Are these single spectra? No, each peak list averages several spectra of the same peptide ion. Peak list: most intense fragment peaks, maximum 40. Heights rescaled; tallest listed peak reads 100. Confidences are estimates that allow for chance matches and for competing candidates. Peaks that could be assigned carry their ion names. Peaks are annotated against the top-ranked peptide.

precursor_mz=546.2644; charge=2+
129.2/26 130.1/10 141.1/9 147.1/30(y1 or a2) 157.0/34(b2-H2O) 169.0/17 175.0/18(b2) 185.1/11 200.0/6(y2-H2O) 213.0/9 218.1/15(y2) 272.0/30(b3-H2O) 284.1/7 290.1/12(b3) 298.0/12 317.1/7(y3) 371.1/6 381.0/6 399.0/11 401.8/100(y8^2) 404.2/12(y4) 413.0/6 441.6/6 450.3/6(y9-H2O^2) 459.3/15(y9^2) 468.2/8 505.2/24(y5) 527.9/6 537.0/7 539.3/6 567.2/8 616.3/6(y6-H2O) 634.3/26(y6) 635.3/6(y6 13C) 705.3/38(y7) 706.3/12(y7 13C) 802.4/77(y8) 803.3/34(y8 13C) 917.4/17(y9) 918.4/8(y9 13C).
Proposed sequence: SSDPAETSVAK
Match confidence: secure, 99%
PTMs: none | Chemical formula: C44H74N12O20 | Explained intensity: 76% | Order not shown by the fragments: A10-K11

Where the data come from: Sample organism: Zea mays. Ion dissociation was performed by HCD. MS2 resolution: low (0.5 m/z tolerance).